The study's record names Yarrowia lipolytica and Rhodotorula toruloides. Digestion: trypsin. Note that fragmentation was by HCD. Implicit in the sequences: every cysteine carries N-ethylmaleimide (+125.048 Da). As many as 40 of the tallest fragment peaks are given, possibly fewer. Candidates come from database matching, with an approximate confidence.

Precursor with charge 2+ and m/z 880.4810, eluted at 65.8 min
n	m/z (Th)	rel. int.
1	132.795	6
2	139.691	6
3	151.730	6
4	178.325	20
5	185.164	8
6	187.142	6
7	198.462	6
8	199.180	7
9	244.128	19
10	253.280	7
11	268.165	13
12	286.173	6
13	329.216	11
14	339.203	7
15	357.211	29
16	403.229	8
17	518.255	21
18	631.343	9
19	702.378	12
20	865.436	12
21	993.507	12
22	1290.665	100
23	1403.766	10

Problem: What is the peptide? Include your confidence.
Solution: ITAALPTVQYAIDQGAK, 99%

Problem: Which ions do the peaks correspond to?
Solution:
ion	m/z
a2	187.142
int(TAA)	244.128
b3-H2O	268.165
b3	286.173
a4	329.216
b4-H2O	339.203
b4	357.211
y4	403.229
y5	518.255
y6	631.343
y7	702.378
y8	865.436
y9	993.507
y12	1290.665
y13	1403.766

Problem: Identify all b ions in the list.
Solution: b3 and b4.

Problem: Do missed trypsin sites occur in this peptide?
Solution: No, none.